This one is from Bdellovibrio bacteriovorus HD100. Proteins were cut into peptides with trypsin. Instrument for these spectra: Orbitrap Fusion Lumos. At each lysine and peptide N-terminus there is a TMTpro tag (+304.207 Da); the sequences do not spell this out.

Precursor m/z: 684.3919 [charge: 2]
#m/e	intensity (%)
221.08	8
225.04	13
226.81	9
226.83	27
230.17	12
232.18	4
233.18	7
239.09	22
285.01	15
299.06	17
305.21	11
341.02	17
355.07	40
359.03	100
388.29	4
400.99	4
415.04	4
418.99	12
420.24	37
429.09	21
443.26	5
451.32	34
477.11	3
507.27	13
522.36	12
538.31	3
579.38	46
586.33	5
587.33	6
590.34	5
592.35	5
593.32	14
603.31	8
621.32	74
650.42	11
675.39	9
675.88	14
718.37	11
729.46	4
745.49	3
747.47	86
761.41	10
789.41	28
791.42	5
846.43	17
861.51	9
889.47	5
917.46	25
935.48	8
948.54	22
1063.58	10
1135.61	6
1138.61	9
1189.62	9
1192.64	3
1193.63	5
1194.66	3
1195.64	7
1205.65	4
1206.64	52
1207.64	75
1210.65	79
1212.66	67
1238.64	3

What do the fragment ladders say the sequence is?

The precursor ion at m/z 684.3919 carries charge 2+, so its neutral mass is 1366.769 Da.

y series | from C-terminus | start H2O + H+ (19.018):
y1 451.32: +432.30 = K(+304.21)
y2 522.36: +71.04 = A
y3 579.38: +57.02 = G
y4 650.42: +71.04 = A
y5 747.47: +97.05 = P
y6 861.51: +114.04 = N
y7 948.54: +87.03 = S
The last y ion falls 419.24 short of MH+, which corresponds to D with the terminal +304.21

The b series goes from the N-terminus, and its starting value is a proton (1.007):
b1 420.24: +419.23 = D with the terminal +304.21
b2 507.27: +87.03 = S
b3 621.32: +114.05 = N
b4 718.37: +97.05 = P
b5 789.41: +71.04 = A
b6 846.43: +57.02 = G
b7 917.46: +71.03 = A
From the last b ion to the whole peptide (MH+, less water): 432.31 = K(+304.21)

The peptide matched here is DSNPAGAK; its mass is calculated as 1366.770 Da.

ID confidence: firm, 99%
Peak annotations:
451.32,y1+
522.36,y2+
579.38,y3+
650.42,y4+
747.47,y5+
861.51,y6+
948.54,y7+
420.24,b1+
507.27,b2+
621.32,b3+
718.37,b4+
789.41,b5+
846.43,b6+
917.46,b7+
603.31,b3-H2O+
593.32,a3+
761.41,a5+
889.47,a7+
675.39,prec-H2O++
675.88,prec-NH3++
305.21,tag ion